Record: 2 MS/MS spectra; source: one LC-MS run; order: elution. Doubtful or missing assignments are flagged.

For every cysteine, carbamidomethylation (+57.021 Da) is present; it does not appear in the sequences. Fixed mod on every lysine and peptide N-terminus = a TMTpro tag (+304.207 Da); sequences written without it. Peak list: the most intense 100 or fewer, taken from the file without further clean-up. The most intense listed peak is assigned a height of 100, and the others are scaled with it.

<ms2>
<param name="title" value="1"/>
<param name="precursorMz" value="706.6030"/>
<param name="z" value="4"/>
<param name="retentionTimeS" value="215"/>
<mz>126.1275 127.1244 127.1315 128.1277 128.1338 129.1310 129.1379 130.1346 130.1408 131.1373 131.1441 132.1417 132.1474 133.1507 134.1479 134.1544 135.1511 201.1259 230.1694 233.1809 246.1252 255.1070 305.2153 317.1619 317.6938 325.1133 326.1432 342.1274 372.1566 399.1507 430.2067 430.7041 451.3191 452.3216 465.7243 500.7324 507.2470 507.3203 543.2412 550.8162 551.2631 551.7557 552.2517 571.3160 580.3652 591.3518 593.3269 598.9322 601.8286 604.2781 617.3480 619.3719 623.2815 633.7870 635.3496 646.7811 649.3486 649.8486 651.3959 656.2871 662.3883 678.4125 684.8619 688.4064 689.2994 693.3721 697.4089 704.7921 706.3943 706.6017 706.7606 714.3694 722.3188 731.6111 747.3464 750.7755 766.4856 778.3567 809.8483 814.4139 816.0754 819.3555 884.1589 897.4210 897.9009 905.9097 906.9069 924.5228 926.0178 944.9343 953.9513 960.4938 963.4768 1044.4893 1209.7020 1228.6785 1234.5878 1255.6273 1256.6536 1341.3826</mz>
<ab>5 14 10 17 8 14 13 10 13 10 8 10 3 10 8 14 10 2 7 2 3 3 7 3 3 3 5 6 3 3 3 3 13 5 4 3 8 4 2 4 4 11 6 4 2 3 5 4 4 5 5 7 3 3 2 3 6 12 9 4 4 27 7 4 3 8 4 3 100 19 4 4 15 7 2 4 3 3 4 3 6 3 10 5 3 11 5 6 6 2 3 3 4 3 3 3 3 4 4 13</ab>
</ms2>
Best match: HECQAN(deam)GPEDLNRACIAEK at M+2 (70%); else HECQANGPEDLN(deam)RACIAEK at M+2 (15%)
Fragment assignments (top candidate):
126.1275: reporter ion
127.1244: reporter ion
127.1315: reporter ion
128.1277: reporter ion
128.1338: reporter ion
129.1310: reporter ion
129.1379: reporter ion
130.1346: reporter ion
130.1408: reporter ion
131.1373: reporter ion
131.1441: reporter ion
132.1417: reporter ion
132.1474: reporter ion
133.1507: reporter ion
134.1479: reporter ion
134.1544: reporter ion
135.1511: reporter ion
305.2153: cleaved tag
317.6938: y3-NH3++
430.2067: b4++
430.7041: b4++ iso1
451.3191: y1+
452.3216: y1+ iso1
465.7243: b5++
543.2412: b7-NH3++
551.7557: b7++
571.3160: b2+
580.3652: y2+
651.3959: y3+
656.2871: b9-NH3++
722.3188: b10++
924.5228: y5+

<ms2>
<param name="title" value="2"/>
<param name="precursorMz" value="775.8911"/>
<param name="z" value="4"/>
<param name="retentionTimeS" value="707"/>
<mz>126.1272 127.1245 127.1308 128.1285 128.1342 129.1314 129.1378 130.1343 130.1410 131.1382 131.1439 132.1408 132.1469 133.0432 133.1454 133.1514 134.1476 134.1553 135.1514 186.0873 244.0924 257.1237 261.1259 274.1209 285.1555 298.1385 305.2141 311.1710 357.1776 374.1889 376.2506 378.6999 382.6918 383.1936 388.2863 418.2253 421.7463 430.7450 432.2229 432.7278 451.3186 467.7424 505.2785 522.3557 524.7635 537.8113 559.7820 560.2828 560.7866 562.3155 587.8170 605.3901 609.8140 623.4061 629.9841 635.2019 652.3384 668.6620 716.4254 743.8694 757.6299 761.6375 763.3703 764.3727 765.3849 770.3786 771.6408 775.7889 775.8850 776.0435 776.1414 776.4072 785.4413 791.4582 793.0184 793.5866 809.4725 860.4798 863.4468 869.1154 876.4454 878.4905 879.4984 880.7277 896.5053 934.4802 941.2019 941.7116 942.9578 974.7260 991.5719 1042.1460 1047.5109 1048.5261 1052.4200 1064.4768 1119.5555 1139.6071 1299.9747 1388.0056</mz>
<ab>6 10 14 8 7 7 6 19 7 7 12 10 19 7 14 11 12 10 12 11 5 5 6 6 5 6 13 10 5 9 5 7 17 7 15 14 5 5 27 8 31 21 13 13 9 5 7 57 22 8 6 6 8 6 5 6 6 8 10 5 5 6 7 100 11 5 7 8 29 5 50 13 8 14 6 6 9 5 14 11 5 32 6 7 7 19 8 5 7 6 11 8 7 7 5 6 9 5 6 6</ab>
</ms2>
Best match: no reliable match

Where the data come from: Sample origin: Homo sapiens. The sample: run type: fraction series; material: spinal cord tissue; extract: high-pH reversed-phase peptide fraction; fraction: 57. The digesting enzyme was trypsin. Fragmentation: HCD; instrument: Orbitrap Astral.